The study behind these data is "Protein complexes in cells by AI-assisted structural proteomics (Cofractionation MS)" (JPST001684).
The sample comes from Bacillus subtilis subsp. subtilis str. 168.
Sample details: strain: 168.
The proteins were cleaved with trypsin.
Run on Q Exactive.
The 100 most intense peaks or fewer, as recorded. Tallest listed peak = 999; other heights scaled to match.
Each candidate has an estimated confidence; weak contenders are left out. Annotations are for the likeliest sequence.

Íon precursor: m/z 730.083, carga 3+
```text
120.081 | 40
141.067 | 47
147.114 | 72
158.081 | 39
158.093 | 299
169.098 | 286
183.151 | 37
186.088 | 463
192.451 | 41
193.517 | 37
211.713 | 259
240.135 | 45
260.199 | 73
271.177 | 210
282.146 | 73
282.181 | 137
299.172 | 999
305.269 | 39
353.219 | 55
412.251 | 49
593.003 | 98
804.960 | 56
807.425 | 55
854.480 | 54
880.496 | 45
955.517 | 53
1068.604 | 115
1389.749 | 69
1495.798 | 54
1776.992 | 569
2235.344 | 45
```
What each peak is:
147.114 y1 +K
260.199 y2 +I
854.480 y7
955.517 y8 +T
1068.604 y9 +L
1495.798 y13
804.960 y14^2+ +I
1776.992 y16 +PA
186.088 b2 +NA
299.172 b3 +L
412.251 b4 +I
880.496 y16-NH3^2+
282.146 b3-NH3
158.093 a2
271.177 a3
169.098 int. PA
282.181 int. IPA
353.219 int. PAIA
Rank 1: NALIPAIAENLLTHTLDQIK (confident)
PTMs: none; Calculated mass: 2187.2263 Da; Matched intensity: 81%; Bonds covered: 10 of 19; Protein match: Uncharacterized HTH-type transcriptional regulator YvdT (yvdT, O07001); Protein positions: 52-71; Observed mass: 2187.227 Da; Residues the ladder does not order: N1-A2, P5-A6, A8-L11, H14-Q18